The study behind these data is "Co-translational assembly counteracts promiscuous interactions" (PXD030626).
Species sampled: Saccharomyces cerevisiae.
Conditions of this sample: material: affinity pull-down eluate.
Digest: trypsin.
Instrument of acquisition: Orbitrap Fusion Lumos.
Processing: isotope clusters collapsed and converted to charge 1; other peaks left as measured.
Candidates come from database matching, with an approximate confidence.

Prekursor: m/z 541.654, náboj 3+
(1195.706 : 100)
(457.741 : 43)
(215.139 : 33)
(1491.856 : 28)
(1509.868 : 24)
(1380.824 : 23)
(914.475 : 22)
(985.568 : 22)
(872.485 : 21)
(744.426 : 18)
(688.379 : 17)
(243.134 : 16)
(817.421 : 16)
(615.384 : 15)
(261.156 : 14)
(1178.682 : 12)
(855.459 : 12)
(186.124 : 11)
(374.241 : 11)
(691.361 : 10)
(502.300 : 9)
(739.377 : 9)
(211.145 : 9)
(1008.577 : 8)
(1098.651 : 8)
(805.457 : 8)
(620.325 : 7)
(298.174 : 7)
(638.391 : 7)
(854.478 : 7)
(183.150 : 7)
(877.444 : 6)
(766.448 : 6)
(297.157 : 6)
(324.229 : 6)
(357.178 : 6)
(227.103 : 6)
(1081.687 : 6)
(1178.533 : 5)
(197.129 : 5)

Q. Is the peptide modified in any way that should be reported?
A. No, none.

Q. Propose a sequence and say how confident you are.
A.
#1 IEGKPLLQELQLNK, 0.99

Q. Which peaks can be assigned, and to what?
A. 183.150 = internal PL-CO | 186.124 = internal GK | 211.145 = internal PL | 215.139 = a2 | 243.134 = b2 | 261.156 = y2 | 324.229 = internal PLL | 374.241 = y3 | 502.300 = y4 | 615.384 = y5 | 638.391 = b6 | 744.426 = y6 | 854.478 = y7-H2O | 855.459 = y7-NH3 | 872.485 = y7 | 985.568 = y8 | 1008.577 = b9 | 1098.651 = y9 | 1178.682 = y10-NH3 | 1195.706 = y10 | 1380.824 = y12 | 1491.856 = y13-H2O | 1509.868 = y13